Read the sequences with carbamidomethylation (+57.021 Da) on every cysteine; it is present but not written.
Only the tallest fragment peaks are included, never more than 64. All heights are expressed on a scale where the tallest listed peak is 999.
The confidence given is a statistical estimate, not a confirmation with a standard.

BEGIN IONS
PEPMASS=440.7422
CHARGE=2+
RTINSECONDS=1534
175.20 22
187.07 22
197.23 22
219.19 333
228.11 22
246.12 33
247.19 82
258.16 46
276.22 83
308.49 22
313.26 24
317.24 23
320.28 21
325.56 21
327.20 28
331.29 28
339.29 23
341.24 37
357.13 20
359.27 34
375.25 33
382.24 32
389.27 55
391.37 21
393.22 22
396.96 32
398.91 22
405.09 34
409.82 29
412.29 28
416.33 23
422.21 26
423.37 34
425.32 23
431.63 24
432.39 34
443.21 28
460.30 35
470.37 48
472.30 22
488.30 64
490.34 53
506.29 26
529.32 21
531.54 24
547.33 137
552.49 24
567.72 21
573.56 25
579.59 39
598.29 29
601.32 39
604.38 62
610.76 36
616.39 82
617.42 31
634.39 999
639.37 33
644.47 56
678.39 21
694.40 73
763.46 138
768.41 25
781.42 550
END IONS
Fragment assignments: 276.22 = y2, 389.27 = y3, 490.34 = y4, 547.33 = y5, 634.39 = y6, 781.42 = y7, 247.19 = b2, 258.16 = y2-H2O, 472.30 = y4-H2O, 529.32 = y5-H2O, 616.39 = y6-H2O, 763.46 = y7-H2O, 219.19 = a2
Best match: VFSGTLEK
Estimated probability: 0.99
Modifications: none
Elemental formula: C40H65N9O13
Matched intensity: 62%
Backbone bonds with an ion: 6 of 7
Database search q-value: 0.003

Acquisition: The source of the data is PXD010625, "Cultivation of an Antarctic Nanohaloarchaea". Experimental condition: run type: fraction series; organism: Candidatus Nanohaloarchaeum antarcticus with Halorubrum lacusprofundi (enrichment co-culture); material: cells (whole cell protein extract); extract: SDS-PAGE gel slice, in-gel trypsin digest; fraction: gel slice 52-95 kDa. Protease: trypsin. Data were collected on Orbitrap Fusion Lumos. Fragment tolerance: 0.5 m/z.